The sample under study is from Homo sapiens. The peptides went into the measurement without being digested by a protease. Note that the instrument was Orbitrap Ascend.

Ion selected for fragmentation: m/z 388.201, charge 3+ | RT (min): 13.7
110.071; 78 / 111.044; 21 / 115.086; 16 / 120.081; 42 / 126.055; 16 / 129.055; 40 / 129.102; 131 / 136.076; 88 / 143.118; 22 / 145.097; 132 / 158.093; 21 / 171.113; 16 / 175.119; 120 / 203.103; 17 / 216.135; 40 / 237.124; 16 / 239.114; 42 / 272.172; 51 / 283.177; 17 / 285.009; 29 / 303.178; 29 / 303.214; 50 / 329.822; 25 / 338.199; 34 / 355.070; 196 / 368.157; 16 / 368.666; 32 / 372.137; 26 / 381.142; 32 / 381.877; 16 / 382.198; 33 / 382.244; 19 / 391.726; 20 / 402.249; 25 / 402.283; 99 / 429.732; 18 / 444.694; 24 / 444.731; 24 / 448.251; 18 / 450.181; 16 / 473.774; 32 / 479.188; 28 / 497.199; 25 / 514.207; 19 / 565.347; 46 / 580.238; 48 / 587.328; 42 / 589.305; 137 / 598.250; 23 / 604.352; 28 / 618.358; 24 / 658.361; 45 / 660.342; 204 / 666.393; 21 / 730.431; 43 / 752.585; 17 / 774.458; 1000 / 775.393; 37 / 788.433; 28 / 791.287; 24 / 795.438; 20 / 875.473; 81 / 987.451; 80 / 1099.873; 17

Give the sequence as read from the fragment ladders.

For precursor m/z 388.201 and charge 3+: neutral mass 1161.581 Da.

y ladder (C-terminus first), start = water + proton (19.018):
y1 175.119: +156.101 = R
y2 303.214: +128.095 = K
y3 402.283: +99.069 = V
y4 565.347: +163.064 = Y
y5 666.393: +101.046 = T
y6 795.438: +129.045 = E
Step from the final y ion to the whole peptide (MH+): 367.15 = a gap (residues unknown)

b ladder as read from the N-terminus, with a proton (1.007) as the base:
b2 239.114: +238.107 = a gap that could be H + T
b3 368.157: +129.043 = E
b4 497.199: +129.042 = E
b5 598.250: +101.051 = T

These singly charged ions give only part of the sequence: [gap 238.107]EETYVKR.

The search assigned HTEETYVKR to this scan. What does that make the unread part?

- HT: calculated 238.107, observed 238.107
The whole peptide comes to 1161.578 Da, against 1161.581 measured.

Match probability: 99%
Fragment ions:
- 110.071: H immonium
- 136.076: Y immonium
- 158.093: y1-NH3+
- 175.119: y1+
- 239.114: b2+
- 283.177: y4++
- 303.214: y2+
- 368.157: b3+
- 382.198: prec-H2O+++
- 402.283: y3+
- 479.188: b4-H2O+
- 497.199: b4+
- 565.347: y4+
- 580.238: b5-H2O+
- 598.250: b5+
- 666.393: y5+
- 795.438: y6+
Probably mixed in: TAISKASAQQR, 3+, precursor 387.55. Ions: y2+ 303.178, y5+ 589.305, y6+ 660.342, y7+ 788.433, y8+ 875.473